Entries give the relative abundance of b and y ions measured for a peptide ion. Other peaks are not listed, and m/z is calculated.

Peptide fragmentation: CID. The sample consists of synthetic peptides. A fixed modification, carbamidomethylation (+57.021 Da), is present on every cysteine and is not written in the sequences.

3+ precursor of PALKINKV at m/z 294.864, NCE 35
118.0863/3 y1
169.0972/15 b2
205.6417/3 b4^2
237.1577/15 y4^2
246.1812/3 y2
262.1837/10 b5^2
282.1812/8 b3
301.2052/6 y5^2
357.7473/35 y6^2
360.2242/16 y3
383.2527/38 b7^2
393.2658/100 y7^2
410.2762/6 b4
473.3082/10 y4

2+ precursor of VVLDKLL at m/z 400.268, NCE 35
132.1019/1 y1
199.1441/39 b2
312.2282/3 b3
488.3079/8 y4
601.3920/100 y5
668.4341/5 b6
700.4603/3 y6

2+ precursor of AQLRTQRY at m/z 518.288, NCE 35
182.0812/8 y1
200.1030/40 b2
285.6715/2 b5^2
313.1870/9 b3
338.1823/13 y2
349.7008/2 b6^2
362.1985/11 y5^2
418.7405/60 y6^2
427.7514/100 b7^2
466.2408/32 y3
469.2881/24 b4
482.7698/6 y7^2
567.2885/48 y4
570.3358/9 b5
698.3944/39 b6
723.3896/3 y5
836.4737/9 y6
854.4955/3 b7

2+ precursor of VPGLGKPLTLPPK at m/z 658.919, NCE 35
244.1656/7 y2
254.1499/2 b3
276.6788/2 b6^2
325.2052/3 b7^2
341.2183/32 y3
367.2340/6 b4
424.2554/3 b5
432.2711/2 b9^2
447.2946/2 y8^2
454.3024/5 y4
475.8053/2 y9^2
532.3474/4 y10^2
537.3395/5 b11^2
552.3504/13 b6
555.3501/3 y5
560.8581/22 y11^2
585.8659/4 b12^2
609.3845/64 y12^2
649.4032/100 b7
668.4341/2 y6
762.4872/1 b8
765.4869/28 y7
863.5349/3 b9
893.5818/4 y8
950.6033/25 y9
976.6190/44 b10
1063.6874/3 y10
1073.6718/5 b11
1120.7089/10 y11
1170.7245/3 b12